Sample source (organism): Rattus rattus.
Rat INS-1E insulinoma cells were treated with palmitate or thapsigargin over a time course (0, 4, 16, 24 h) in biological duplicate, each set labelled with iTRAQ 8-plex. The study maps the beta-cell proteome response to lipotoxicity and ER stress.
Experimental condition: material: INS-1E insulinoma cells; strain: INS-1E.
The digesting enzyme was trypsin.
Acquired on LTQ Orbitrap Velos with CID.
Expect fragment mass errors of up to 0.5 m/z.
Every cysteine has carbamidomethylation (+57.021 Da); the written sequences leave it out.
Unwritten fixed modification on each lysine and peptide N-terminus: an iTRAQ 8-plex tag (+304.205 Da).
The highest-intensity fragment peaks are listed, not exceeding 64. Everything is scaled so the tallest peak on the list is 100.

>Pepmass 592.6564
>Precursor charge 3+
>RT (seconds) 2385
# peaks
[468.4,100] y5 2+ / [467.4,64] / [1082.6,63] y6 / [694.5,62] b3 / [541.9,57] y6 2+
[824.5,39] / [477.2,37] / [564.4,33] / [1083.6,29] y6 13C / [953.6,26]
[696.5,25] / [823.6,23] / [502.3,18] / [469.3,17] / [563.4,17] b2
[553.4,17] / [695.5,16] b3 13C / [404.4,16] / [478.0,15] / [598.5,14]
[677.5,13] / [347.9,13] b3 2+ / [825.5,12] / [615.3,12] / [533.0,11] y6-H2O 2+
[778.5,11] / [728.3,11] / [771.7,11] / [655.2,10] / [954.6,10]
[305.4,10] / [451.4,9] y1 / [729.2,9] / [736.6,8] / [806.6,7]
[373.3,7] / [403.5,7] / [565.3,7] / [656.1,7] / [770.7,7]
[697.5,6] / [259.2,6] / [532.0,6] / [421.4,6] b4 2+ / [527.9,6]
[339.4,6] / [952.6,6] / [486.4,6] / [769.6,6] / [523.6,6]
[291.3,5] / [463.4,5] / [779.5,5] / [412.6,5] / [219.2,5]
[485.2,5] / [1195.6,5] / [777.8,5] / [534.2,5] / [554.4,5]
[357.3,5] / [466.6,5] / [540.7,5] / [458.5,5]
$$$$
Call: EEMM[Oxidation]RTLNK
Estimated probability: 65%
Other possibilities: EEM[Oxidation]MRTLNK 5%
The peaks do not settle the modification site.
Observed mass: 1774.947 Da